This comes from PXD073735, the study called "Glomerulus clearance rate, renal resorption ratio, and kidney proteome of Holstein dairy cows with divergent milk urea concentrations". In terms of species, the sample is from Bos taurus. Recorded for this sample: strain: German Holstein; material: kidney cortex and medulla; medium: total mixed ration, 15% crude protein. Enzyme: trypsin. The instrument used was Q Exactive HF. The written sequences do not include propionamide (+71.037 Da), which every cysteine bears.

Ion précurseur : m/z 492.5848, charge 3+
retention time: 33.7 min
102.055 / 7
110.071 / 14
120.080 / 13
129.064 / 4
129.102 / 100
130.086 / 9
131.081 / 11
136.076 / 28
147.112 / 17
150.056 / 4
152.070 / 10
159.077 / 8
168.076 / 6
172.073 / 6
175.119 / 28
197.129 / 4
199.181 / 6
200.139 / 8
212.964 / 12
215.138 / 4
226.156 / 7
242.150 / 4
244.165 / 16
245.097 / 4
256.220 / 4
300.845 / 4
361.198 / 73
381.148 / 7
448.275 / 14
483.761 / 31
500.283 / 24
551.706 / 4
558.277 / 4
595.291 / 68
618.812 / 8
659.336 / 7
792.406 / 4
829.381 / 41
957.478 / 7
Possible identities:
- SAKPSRPEFDWR	0.90
Error: +0.6 ppm | Bond coverage: 4 of 11 | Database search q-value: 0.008 | From protein: Glutaryl-CoA dehydrogenase, mitochondrial (GCDH, Q2KHZ9) | Species: Bos taurus | Order not shown by the fragments: S1-A2, P4-D10
Interpreted peaks: 175.119 = y1 | 361.198 = y2 | 595.291 = y9++ | 659.336 = y10++ | 159.077 = b2 | 558.277 = b10++ | 131.081 = a2 | 102.055 = Imm-E | 120.080 = Imm-F